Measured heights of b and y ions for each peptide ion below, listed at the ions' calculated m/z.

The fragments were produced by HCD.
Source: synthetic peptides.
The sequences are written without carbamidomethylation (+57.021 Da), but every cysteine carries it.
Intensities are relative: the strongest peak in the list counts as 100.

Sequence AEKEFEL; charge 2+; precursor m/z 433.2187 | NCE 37
132.1019 = 100 = y1
201.0870 = 27 = b2
261.1445 = 4 = y2
329.1819 = 10 = b3
408.2129 = 5 = y3
458.2245 = 45 = b4
605.2930 = 27 = b5
665.3505 = 28 = y5
734.3356 = 8 = b6
794.3931 = 6 = y6

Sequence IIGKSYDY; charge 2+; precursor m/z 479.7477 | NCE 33
182.0812 = 26 = y1
227.1754 = 17 = b2
297.1081 = 28 = y2
412.2918 = 1 = b4
423.2056 = 2 = y7(2+)
460.1714 = 5 = y3
499.3239 = 2 = b5
547.2035 = 6 = y4
675.2985 = 10 = y5
732.3199 = 100 = y6
777.4141 = 4 = b7
845.4039 = 34 = y7

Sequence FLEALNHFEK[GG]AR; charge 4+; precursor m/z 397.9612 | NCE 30
175.1190 = 36 = y1
246.1561 = 48 = y2
261.1598 = 55 = b2
390.2024 = 12 = b3
400.5475 = 6 = y9(3+)
413.2163 = 7 = b7(2+)
451.2356 = 100 = y6(2+)
461.2395 = 7 = b4
488.2939 = 33 = y3
508.2570 = 91 = y7(2+)
564.7991 = 44 = y8(2+)
600.3176 = 87 = y9(2+)
617.3365 = 54 = y4
664.8389 = 49 = y10(2+)
764.4050 = 92 = y5
901.4639 = 29 = y6
1015.5068 = 11 = y7

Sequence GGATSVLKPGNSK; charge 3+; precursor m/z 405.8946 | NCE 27
115.0502 = 21 = b2
147.1128 = 5 = y1
186.0873 = 11 = b3
234.1448 = 5 = y2
251.6346 = 17 = y5(2+)
287.1350 = 4 = b4
315.6821 = 5 = y6(2+)
348.1878 = 2 = y3
372.2242 = 11 = y7(2+)
374.1670 = 4 = b5
405.2092 = 9 = y4
421.7584 = 23 = y8(2+)
465.2744 = 67 = y9(2+)
502.2620 = 100 = y5
515.7982 = 70 = y10(2+)
551.3168 = 31 = y11(2+)
579.8275 = 4 = y12(2+)
630.3569 = 31 = y6
743.4410 = 36 = y7
842.5094 = 9 = y8
929.5414 = 9 = y9

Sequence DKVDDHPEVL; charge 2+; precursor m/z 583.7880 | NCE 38
132.1019 = 40 = y1
231.1703 = 56 = y2
244.1292 = 100 = b2
343.1976 = 56 = b3
355.6588 = 23 = b6(2+)
360.2129 = 6 = y3
404.1852 = 8 = b7(2+)
457.2657 = 83 = y4
458.2245 = 25 = b4
468.7065 = 71 = b8(2+)
518.2407 = 4 = b9(2+)
573.2515 = 19 = b5
594.3246 = 8 = y5
709.3515 = 8 = y6
710.3104 = 98 = b6
807.3632 = 4 = b7
824.3785 = 21 = y7
923.4469 = 27 = y8
936.4058 = 15 = b8
1035.4741 = 2 = b9

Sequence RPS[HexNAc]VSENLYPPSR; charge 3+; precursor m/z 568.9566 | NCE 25
228.6319 = 17 = y4(2+)
310.1635 = 5 = y5(2+)
359.2037 = 6 = y3
456.2565 = 100 = y4
487.2329 = 4 = b7(2+)
543.7749 = 14 = b8(2+)
544.2726 = 6 = b3
619.3198 = 27 = y5
732.4039 = 4 = y6
846.4468 = 2 = y7
859.4156 = 2 = b6
973.4585 = 24 = b7
1086.5426 = 32 = b8
1249.6060 = 5 = b9

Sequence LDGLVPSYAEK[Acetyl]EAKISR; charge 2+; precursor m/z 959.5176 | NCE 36
175.1190 = 7 = y1
229.1183 = 18 = b2
262.1510 = 6 = y2
286.1397 = 100 = b3
375.2350 = 6 = y3
399.2238 = 15 = b4
503.3300 = 5 = y4
537.3011 = 4 = y9(2+)
574.3671 = 16 = y5
618.8328 = 1 = y10(2+)
662.3488 = 4 = y11(2+)
703.4097 = 8 = y6
710.8752 = 12 = y12(2+)
873.5153 = 15 = y7
1002.5579 = 12 = y8
1073.5950 = 15 = y9
1236.6583 = 7 = y10
1323.6903 = 11 = y11
1420.7430 = 86 = y12
1519.8115 = 4 = y13

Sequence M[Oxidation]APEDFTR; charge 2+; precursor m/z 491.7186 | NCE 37
175.1190 = 19 = y1
219.0798 = 15 = b2
276.1666 = 4 = y2
382.6823 = 21 = y6(2+)
423.2350 = 34 = y3
538.2620 = 33 = y4
667.3046 = 34 = y5
764.3574 = 100 = y6
835.3945 = 8 = y7

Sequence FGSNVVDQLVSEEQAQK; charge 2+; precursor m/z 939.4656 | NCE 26
147.1128 = 8 = y1
205.0972 = 5 = b2
275.1714 = 10 = y2
292.1292 = 4 = b3
346.2085 = 18 = y3
406.1721 = 17 = b4
474.2671 = 16 = y4
505.2405 = 50 = b5
603.3097 = 21 = y5
604.3090 = 27 = b6
719.3359 = 15 = b7
732.3522 = 15 = y6
819.3843 = 100 = y7
837.4207 = 1 = y15(2+)
847.3945 = 9 = b8
918.4527 = 67 = y8
960.4785 = 17 = b9
1031.5367 = 39 = y9
1059.5470 = 14 = b10
1146.5790 = 1 = b11
1159.5953 = 26 = y10
1274.6223 = 86 = y11
1275.6216 = 31 = b12
1373.6907 = 78 = y12
1404.6642 = 2 = b13
1472.7592 = 10 = y13
1532.7228 = 2 = b14
1586.8020 = 2 = y14
1603.7599 = 1 = b15

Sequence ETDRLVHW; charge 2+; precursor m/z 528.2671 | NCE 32
205.0972 = 23 = y1
308.1585 = 2 = b5(2+)
342.1561 = 38 = y2
355.7085 = 4 = y5(2+)
426.2221 = 23 = b7(2+)
441.2245 = 2 = y3
463.7458 = 3 = y7(2+)
502.2256 = 10 = b4
615.3097 = 16 = b5
714.3781 = 100 = b6
825.4366 = 5 = y6
851.4370 = 40 = b7
926.4843 = 2 = y7

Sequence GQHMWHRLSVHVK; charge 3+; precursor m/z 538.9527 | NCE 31
147.1128 = 68 = y1
186.0873 = 19 = b2
246.1812 = 38 = y2
323.1462 = 32 = b3
383.2401 = 4 = y3
419.7665 = 6 = y7(2+)
454.1867 = 11 = b4
488.2960 = 15 = y8(2+)
567.2747 = 15 = b9(2+)
581.3356 = 47 = y9(2+)
616.8089 = 26 = b10(2+)
646.8559 = 83 = y10(2+)
685.3384 = 74 = b11(2+)
715.3853 = 100 = y11(2+)
734.8726 = 17 = b12(2+)
975.5847 = 4 = y8
1232.6106 = 15 = b10

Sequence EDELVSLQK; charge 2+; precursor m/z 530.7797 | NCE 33
147.1128 = 35 = y1
245.0768 = 24 = b2
275.1714 = 25 = y2
374.1194 = 18 = b3
388.2554 = 18 = y3
475.2875 = 100 = y4
487.2035 = 3 = b4
574.3559 = 70 = y5
687.4399 = 30 = y6
816.4825 = 16 = y7
931.5095 = 6 = y8

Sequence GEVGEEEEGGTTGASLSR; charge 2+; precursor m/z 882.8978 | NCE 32
175.1190 = 7 = y1
187.0713 = 46 = b2
262.1510 = 12 = y2
286.1397 = 17 = b3
343.1612 = 8 = b4
375.2350 = 9 = y3
462.2671 = 17 = y4
472.2038 = 5 = b5
533.3042 = 9 = y5
590.3256 = 25 = y6
601.2464 = 4 = b6
691.3734 = 23 = y7
730.2890 = 6 = b7
789.8657 = 3 = y16(2+)
792.4210 = 12 = y8
849.4424 = 24 = y9
859.3316 = 4 = b8
906.4639 = 100 = y10
1035.5065 = 63 = y11
1164.5491 = 59 = y12
1293.5917 = 48 = y13
1422.6343 = 9 = y14
1479.6558 = 33 = y15
1578.7242 = 5 = y16